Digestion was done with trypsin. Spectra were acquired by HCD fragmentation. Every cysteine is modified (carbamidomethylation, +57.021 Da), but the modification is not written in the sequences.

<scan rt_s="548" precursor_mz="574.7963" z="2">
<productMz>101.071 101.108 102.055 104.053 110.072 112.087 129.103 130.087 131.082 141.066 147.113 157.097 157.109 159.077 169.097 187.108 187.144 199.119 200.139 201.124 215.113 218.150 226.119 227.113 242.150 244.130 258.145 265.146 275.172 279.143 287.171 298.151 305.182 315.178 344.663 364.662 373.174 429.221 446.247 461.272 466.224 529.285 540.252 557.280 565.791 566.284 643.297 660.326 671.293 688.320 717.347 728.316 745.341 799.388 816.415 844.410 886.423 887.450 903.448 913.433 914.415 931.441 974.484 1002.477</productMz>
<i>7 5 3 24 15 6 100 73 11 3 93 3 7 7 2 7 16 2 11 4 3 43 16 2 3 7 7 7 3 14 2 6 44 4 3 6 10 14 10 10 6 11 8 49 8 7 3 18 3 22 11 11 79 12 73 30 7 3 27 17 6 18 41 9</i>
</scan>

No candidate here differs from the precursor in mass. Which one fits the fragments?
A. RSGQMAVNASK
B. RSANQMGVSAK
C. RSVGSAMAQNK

B, which is RSANQMGVSAK. Ion matches (b and y): 5 for A, 16 for B and 2 for C.

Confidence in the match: 0.99
Fragment matches: Imm-Q (101.07); Imm-K (101.11); Imm-M (104.05); Imm-R-NH3 (112.09); y1-H2O (129.10); y1-NH3 (130.09); int(SA-CO) (131.08); int(SA-H2O) (141.07); y1 (147.11); int(GV) (157.10); int(SA) (159.08); int(VS-H2O) (169.10); int(VS) (187.11); y2-H2O (200.14); y2-NH3 (201.12); y2 (218.15); int(GVS-H2O) (226.12); b2-NH3 (227.11); int(GVS) (244.13); int(VSA) (258.15); b5²⁺ (279.14); y3-H2O (287.17); b3-NH3 (298.15); y3 (305.18); b3 (315.18); b6²⁺ (344.66); b7-NH3²⁺ (364.66); b7²⁺ (373.17); b4 (429.22); y5 (461.27); b9²⁺ (466.22); a5 (529.29); b5-NH3 (540.25); b5 (557.28); parent-H2O²⁺ (565.79); parent-NH3²⁺ (566.28); a6 (660.33); b6-NH3 (671.29); b6 (688.32); a7 (717.35); b7-NH3 (728.32); b7 (745.34); a8 (816.42); b8 (844.41); a9 (903.45); b9-H2O (913.43); b9-NH3 (914.42); b9 (931.44); a10 (974.48); b10 (1002.48)